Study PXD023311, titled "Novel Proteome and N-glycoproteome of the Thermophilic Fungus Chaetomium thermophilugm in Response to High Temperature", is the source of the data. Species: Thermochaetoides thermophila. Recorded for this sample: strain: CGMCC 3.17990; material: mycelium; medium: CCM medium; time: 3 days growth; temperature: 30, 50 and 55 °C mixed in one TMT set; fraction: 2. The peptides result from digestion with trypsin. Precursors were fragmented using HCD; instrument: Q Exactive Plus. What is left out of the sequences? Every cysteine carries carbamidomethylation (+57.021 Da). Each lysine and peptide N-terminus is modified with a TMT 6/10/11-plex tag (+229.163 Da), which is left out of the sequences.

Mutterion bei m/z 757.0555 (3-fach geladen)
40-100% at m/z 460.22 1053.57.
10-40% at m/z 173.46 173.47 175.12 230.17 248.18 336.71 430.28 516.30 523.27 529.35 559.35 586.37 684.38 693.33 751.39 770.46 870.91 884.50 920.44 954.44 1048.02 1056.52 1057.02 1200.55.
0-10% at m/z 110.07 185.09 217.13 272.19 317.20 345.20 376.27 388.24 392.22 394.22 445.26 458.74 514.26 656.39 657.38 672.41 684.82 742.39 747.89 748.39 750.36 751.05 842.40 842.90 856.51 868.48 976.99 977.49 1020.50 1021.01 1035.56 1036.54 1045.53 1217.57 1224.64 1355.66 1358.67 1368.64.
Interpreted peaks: y1 175.12; y4²⁺ 272.19; y5 672.41; y5²⁺ 336.71; y6²⁺ 394.22; y7²⁺ 458.74; y8 1045.53; y8²⁺ 523.27; y10 1217.57; y12²⁺ 693.33; y13²⁺ 750.36; y15²⁺ 842.40; y16²⁺ 870.91; y17²⁺ 920.44; y18²⁺ 976.99; b1 317.20; b2 430.28; b3 529.35; b4 586.37; b6 770.46; b7 884.50; b11 1224.64; b18²⁺ 1048.02; y8-H2O²⁺ 514.26; y10-NH3 1200.55; y12-NH3 1368.64; y12-NH3²⁺ 684.82; b9-NH3 1035.56; a7 856.51; precursor-H2O³⁺ 751.05; precursor-NH3³⁺ 751.39; internal PS 185.09; tag ion 230.17; y15²⁺ 13C 842.90; y18²⁺ 13C 977.49
Matches: {"SIVGPSNPAGDEEDEVLRR": 0.99}
Monoisotopic mass: 2268.1549 Da; Backbone bonds with an ion: 13 of 18; Protein match: Glycosyltransferase family 28 N-terminal domain-containing protein (CTHT_0053400, G0SDY0); Position in protein: 1244-1262; Stretches of unproven order: P5-S6, P8-A9, G10-D11, V16-R18